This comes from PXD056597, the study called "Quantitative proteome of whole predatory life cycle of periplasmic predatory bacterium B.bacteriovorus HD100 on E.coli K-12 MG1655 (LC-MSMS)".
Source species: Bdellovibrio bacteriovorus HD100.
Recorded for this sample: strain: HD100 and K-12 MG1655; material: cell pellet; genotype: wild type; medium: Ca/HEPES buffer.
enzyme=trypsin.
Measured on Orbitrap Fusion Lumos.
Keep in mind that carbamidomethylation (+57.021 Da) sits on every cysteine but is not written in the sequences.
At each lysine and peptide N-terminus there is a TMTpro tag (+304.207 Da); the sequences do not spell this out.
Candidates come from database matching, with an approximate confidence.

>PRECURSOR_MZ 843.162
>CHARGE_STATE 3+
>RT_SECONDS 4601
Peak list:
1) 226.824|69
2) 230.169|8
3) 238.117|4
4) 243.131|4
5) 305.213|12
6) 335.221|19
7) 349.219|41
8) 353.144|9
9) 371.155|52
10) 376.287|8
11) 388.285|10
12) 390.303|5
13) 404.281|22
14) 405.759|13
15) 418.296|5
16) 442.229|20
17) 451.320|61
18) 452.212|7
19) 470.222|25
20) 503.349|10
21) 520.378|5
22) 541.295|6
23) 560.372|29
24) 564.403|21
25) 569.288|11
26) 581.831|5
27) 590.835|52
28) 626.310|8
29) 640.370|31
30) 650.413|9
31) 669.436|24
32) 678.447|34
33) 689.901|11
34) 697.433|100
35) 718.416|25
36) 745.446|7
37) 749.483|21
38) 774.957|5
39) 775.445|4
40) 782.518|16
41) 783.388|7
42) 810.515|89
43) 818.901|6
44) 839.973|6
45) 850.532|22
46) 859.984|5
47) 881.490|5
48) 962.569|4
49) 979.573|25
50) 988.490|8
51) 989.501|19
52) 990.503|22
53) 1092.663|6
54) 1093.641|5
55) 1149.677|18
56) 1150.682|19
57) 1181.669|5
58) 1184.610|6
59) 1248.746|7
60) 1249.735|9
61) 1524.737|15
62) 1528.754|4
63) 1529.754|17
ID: VVGHIPGTDVVGIETANLK [very strong]
PTMs: only the fixed ones
Chemical formula: C101[13C]14H193N25[15N]4O33
Monoisotopic mass: 2526.4667 Da
Intensity explained: 70%
Bond coverage: 15 of 18
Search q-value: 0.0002
Protein: Cell division protein FtsK (ftsK, Q6MRN4)
Precursor neutral mass: 2526.464 Da
Order not fixed by the main ion series: P6-D9
Explained peaks:
451.320,y1 +K
564.403,y2 +L
678.447,y3 +N
749.483,y4 +A
850.532,y5 +T
979.573,y6 +E
1092.663,y7 +I
1149.677,y8 +G
1248.746,y9 +V
404.281,b1 +V
503.349,b2 +V
560.372,b3 +G
697.433,b4 +H
349.219,b4^2
810.515,b5 +I
405.759,b5^2
590.835,b9^2
640.370,b10^2 +V
689.901,b11^2 +V
718.416,b12^2 +G
774.957,b13^2 +I
581.831,b9-H2O^2
376.287,a1
669.436,a4
782.518,a5
371.155,int PGTD
470.222,int PGTDV
305.213,whole tag
1150.682,y8 13C